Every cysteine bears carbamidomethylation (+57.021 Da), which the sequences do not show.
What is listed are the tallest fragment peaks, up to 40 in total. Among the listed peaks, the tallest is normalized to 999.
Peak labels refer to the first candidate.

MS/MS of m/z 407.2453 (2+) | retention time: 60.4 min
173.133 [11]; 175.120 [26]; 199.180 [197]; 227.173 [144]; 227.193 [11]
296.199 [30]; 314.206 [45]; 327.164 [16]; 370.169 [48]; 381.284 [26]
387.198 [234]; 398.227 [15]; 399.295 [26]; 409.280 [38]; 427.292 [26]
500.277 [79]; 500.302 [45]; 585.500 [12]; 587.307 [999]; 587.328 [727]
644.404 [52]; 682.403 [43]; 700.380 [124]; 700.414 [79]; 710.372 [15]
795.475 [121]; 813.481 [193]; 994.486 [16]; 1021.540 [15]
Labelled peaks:
y1 +R: 175.120
y3 +PD: 387.198
y4 +L: 500.277
y5 +S: 587.307
b2 +LL: 227.173
b3 +S: 314.206
b4 +L: 427.292
y3-NH3: 370.169
b3-H2O: 296.199
b4-H2O: 409.280
a2: 199.180
a4: 399.295
precursor: 813.481
Top candidate: LLSLPDR 95%
PTMs: none | Calculated monoisotopic mass: 812.4756 Da | Backbone bonds with an ion: 4 of 6 | Protein match: Transient receptor potential cation channel subfamily M member 2 (D915_001139, A0A4E0RJQ9) | Location: 276-282 | Precursor neutral mass: 812.476 Da | Residues whose order the peaks leave open: P5-D6

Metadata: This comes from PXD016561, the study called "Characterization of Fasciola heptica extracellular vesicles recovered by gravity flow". Species: Fasciola hepatica. Sample conditions: material: extracellular vesicles from excretory-secretory products; time: adult stage, 5 h culture; extract: gravity flow dialysis isolation. The digestion used trypsin.